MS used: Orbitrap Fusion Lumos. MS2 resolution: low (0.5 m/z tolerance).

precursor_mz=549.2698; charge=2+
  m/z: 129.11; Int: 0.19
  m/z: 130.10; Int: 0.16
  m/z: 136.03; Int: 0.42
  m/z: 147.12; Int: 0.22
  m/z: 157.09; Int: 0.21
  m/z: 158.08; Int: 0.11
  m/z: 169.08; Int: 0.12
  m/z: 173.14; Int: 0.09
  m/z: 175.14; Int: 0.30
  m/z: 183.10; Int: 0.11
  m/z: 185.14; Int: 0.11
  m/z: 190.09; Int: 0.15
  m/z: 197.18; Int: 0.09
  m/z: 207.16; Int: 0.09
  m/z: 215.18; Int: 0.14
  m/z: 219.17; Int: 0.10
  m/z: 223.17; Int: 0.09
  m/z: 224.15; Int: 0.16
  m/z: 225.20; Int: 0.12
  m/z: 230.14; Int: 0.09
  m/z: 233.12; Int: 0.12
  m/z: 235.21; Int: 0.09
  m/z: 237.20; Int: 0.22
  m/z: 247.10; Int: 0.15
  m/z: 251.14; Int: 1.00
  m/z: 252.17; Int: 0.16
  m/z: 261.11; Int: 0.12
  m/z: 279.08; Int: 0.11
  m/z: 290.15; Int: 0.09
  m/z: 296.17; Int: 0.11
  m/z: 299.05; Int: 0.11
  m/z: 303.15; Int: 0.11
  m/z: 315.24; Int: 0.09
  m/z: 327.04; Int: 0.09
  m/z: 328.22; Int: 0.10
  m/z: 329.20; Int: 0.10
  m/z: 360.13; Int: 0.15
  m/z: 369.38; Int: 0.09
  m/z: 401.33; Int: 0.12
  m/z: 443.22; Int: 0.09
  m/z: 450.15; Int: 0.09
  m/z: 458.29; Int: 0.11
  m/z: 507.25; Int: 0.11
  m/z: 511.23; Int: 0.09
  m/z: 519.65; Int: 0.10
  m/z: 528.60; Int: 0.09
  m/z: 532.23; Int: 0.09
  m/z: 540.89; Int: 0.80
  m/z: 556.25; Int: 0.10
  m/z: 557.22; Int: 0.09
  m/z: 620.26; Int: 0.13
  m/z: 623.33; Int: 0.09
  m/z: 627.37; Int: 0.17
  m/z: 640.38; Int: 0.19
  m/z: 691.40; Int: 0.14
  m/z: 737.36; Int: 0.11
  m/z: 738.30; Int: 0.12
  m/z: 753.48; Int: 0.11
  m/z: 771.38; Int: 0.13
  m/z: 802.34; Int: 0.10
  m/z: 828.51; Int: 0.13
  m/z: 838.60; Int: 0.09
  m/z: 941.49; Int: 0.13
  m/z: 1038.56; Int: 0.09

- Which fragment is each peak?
  147.12: y1, 360.13: y3, 507.25: y4, 620.26: y5, 691.40: y6, 279.08: b2, 738.30: b6, 129.11: y1-18, 261.11: b2-18, 251.14: a2, 136.03: immonium Y

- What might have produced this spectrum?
  DYQALM(ox)NVK
Conf.: fairly confident, 90%
Lower-ranked matches: EMVS(ph)LLPTK, doubtful, 10%
More than one sequence is compatible with the scan.

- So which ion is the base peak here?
  Ion: a2. m/z: 251.14. Corresponds to the first 2 residues (DY), charge 1+, minus CO.